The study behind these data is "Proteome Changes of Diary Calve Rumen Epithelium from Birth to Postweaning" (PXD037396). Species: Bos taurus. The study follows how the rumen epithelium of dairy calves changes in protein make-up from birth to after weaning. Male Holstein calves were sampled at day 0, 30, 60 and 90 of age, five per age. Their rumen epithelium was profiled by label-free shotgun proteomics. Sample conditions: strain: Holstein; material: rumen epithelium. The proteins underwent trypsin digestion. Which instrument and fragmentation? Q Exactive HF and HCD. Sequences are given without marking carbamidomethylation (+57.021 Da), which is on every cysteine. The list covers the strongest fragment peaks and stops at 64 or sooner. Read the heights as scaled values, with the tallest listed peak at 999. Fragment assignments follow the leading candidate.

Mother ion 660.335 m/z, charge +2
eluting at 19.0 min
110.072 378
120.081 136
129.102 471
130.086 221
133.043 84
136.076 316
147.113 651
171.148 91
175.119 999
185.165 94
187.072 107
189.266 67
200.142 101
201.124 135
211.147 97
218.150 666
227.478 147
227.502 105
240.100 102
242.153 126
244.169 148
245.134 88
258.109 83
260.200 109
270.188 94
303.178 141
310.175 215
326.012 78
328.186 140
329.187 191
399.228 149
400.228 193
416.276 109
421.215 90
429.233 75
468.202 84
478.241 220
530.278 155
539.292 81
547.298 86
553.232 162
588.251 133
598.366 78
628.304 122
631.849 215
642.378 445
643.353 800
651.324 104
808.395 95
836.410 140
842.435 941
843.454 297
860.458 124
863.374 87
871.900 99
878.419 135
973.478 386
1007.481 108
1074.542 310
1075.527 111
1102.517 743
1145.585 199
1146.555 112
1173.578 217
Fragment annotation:
147.113,y1 +K
218.150,y2 +A
270.188,b2 +LR
842.435,b7
973.478,b8 +M
1102.517,b9 +E
129.102,y1-18
130.086,y1-17
201.124,y2-17
329.187,y3-18
651.324,prec-18^2+
Best hit: LRENLTDMEAK 99%
Mods: none | Chemical formula: C54H94N16O20S | Backbone bonds with an ion: 5 of 10 | From protein: CAP-Gly domain containing linker protein 1 (CLIP1, A0A3Q1MMB2) | Location: 887-897 | Species: Bos taurus | Residues the ladder does not order: L1-R2, E3-D7